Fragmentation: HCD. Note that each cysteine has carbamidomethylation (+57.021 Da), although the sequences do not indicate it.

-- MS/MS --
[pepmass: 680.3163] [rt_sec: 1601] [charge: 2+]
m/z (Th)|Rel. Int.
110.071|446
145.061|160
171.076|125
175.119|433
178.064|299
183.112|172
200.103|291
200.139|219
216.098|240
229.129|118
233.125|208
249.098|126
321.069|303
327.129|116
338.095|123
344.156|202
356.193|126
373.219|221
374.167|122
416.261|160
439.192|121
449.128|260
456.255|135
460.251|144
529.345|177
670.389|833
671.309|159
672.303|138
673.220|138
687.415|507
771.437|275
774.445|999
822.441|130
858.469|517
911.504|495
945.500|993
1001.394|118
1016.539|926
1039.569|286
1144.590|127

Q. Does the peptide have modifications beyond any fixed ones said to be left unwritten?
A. No.

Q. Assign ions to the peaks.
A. 175.119 = y1 +R, 416.261 = y4 +GLA, 529.345 = y5 +L, 687.415 = y7 +SA, 774.445 = y8 +S, 911.504 = y9 +H, 456.255 = y9++, 1039.569 = y10 +Q, 321.069 = b2 +CC, 449.128 = b3 +Q, 673.220 = b5 +HS, 1001.394 = b9, 229.129 = y2-NH3, 670.389 = y7-NH3, 671.309 = precursor-H2O++, 110.071 = H immonium

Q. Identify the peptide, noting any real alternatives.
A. CCQHSSALGLAR
How sure: 99%

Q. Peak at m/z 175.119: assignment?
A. The peak at m/z 175.119 is assigned to y1, which represents the last residue (R), charge 1+.

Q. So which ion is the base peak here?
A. The m/z 774.445 peak is y8, meaning the last 8 residues (SSALGLAR), charge 1+.